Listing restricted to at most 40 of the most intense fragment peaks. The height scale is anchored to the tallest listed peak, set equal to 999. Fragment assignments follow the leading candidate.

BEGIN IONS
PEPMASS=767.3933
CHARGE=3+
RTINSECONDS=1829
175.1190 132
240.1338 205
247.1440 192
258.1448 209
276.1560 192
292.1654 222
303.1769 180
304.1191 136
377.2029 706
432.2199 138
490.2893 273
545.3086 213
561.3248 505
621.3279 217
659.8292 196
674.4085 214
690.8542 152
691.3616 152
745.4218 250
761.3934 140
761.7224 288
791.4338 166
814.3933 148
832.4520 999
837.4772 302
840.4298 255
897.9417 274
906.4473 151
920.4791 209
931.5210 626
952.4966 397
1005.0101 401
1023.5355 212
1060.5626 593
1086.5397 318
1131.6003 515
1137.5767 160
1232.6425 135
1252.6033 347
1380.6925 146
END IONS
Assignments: 276.1560 y2 +EK | 377.2029 y3 +T | 490.2893 y4 +I | 561.3248 y5 +A | 674.4085 y6 +I | 837.4772 y7 +Y | 952.4966 y8 +D | 1023.5355 y9 +A | 1137.5767 y10 +N | 1252.6033 y11 +D | 1380.6925 y12 +K | 690.8542 y12++ | 840.4298 y15++ +GLE | 897.9417 y16++ +D | 1005.0101 y18++ +TI | 1086.5397 y19++ +Y | 292.1654 b2 +KY | 621.3279 b5 +TID | 791.4338 b7 +GL | 920.4791 b8 +E | 258.1448 y2-H2O | 761.3934 precursor-H2O+++ | 761.7224 precursor-NH3+++ | 691.3616 y12++ isotope
Best hit: KYTIDGLEKDNADYIAITEK
Confidence: almost certain, 99%
Chemical formula: C102H162N24O36
Mass error: -0.1 ppm
Backbone bonds with an ion: 16 of 19
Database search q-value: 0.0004
Source protein: Uncharacterized protein (pdam_00001018, A0A3M6T619)
Neutral mass: 2299.158 Da
Order not shown by the fragments: T3-I4, G6-L7, E19-K20

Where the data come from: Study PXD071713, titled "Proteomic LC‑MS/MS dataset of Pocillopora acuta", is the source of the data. Sampled organism(s): Pocillopora acuta. The sample: material: whole larvae (pool of 10); time: planula larva. Proteolytic enzyme: trypsin. Acquisition details: instrument Q Exactive HF, fragmentation HCD.